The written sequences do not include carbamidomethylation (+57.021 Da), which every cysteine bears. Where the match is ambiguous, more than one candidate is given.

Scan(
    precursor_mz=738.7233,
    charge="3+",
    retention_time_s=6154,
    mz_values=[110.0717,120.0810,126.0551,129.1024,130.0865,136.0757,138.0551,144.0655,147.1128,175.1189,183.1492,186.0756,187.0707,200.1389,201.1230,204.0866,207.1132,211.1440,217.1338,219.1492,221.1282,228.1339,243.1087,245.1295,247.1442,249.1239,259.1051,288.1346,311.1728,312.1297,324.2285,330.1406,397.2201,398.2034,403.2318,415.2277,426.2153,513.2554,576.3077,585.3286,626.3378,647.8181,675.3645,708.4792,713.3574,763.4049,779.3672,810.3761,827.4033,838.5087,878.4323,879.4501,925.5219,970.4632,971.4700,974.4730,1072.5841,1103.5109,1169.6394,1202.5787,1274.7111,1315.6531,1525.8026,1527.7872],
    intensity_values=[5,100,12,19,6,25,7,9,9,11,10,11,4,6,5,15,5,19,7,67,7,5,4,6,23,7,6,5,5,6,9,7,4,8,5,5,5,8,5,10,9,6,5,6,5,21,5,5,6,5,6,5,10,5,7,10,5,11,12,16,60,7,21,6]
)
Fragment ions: 147.1128 is y1 +K | 713.3574 is y6 | 827.4033 is y7 +N | 974.4730 is y8 +F | 1103.5109 is y9 +E | 1202.5787 is y10 +V | 1315.6531 is y11 +I | 1525.8026 is y13 +PL | 763.4049 is y13^2 | 247.1442 is b2 +FV | 129.1024 is y1-H2O | 130.0865 is y1-NH3 | 810.3761 is y7-NH3 | 219.1492 is a2 | 183.1492 is internal LP-CO | 201.1230 is internal SL | 211.1440 is internal LP | 228.1339 is internal VAG | 243.1087 is internal AGN | 259.1051 is internal GNS | 324.2285 is internal LPL | 330.1406 is internal AGNS | 110.0717 is imm(H) | 120.0810 is imm(F)
Suggested sequence: FVAGNSLPLIVEFNHETAQK
How sure: 99%
Not ruled out: none in contention
Mods: none; Formula: C101H156N26O30; Calculated mass: 2213.1481 Da; Error: +0.0 ppm; Bonds covered: 9 of 19; Residues the ladder does not order: F1-V2, A3-L7, P8-L9, H15-Q19

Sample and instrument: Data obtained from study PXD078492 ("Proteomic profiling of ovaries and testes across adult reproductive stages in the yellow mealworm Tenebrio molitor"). The sample comes from Tenebrio molitor. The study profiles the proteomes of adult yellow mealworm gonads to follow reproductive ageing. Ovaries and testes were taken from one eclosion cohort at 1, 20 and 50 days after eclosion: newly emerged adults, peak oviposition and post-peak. Gonad proteins digested to peptides; EASY-nLC 1200 with C18 trap and 15 cm analytical column, 120-min gradient, Q Exactive HF, data-dependent acquisition. The sample: material: ovary; time: 1 days post-eclosion. Peptides were produced with trypsin as the protease. The spectra come from Q Exactive HF, and fragmentation was by HCD.